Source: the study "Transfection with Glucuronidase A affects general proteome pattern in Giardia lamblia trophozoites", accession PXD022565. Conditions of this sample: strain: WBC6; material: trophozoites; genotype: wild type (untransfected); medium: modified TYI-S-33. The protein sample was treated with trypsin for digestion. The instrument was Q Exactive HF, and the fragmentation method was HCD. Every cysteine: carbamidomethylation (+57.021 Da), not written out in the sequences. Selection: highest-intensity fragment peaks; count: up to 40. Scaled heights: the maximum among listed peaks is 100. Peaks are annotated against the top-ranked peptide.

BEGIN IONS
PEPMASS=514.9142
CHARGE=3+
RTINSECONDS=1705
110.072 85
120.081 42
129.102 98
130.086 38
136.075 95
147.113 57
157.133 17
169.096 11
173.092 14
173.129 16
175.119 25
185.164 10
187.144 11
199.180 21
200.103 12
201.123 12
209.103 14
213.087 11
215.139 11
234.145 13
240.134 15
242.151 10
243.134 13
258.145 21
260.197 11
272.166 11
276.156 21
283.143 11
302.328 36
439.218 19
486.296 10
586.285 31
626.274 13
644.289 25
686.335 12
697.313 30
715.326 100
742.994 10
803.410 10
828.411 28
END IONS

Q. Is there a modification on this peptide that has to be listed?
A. No, nothing to report.

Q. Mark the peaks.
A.
147.11: y1
276.16: y2
439.22: y3
586.29: y4
644.29: b6
715.33: b7
828.41: b8
129.10: y1-H2O
130.09: y1-NH3
258.15: y2-H2O
626.27: b6-H2O
697.31: b7-H2O
213.09: int(PD)
215.14: int(IE-CO)
243.13: int(IE)
120.08: immonium F
136.08: immonium Y

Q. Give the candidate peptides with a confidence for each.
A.
#1 KPDTDSAIEFYEK [high, 99%]

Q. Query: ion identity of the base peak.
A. m/z 715.326 is labelled b7, which refers to the first 7 residues (KPDTDSA), charge 1+.

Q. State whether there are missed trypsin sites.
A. No missed cleavages.

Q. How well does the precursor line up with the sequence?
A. m/z calculated: 514.9156. Resulting error: -2.7 ppm.

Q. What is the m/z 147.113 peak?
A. Ion y1 is the peak at m/z 147.113: the last residue (K), charge 1+.